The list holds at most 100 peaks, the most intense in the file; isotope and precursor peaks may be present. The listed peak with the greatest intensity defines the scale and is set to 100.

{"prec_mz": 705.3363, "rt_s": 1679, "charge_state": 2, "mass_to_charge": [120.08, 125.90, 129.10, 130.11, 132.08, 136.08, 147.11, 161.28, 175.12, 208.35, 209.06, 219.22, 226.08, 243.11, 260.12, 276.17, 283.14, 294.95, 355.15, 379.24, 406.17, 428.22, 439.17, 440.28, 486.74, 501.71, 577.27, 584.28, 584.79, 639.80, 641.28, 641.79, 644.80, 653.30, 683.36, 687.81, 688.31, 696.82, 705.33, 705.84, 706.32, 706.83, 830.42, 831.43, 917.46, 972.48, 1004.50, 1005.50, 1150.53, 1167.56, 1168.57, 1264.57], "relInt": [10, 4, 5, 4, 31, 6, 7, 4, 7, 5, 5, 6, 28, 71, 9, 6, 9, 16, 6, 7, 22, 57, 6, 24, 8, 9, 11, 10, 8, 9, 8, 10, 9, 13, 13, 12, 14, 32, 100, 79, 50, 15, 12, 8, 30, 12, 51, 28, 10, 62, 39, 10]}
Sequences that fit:
  NQYSSFNEHRK	0.99
Modified residues: none
Mass error: +6.9 ppm
Share of listed intensity explained: 47%
Protein: Zinc finger protein 354C (ZNF354C, Q86Y25)
Marked peaks: 120.08 = imm F, 129.10 = y1-H2O, 136.08 = imm Y, 147.11 = y1, 226.08 = b2-NH3, 243.11 = b2, 406.17 = b3, 440.28 = y3, 584.28 = y9^2+, 584.79 = y9^2+ M+1, 639.80 = y10-NH3^2+, 683.36 = y5, 696.82 = precursor-NH3^2+, 830.42 = y6, 831.43 = y6 M+1, 917.46 = y7, 1004.50 = y8, 1005.50 = y8 M+1, 1150.53 = y9-NH3, 1167.56 = y9, 1168.57 = y9 M+1

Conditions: Species: Homo sapiens. Ion dissociation was performed by HCD.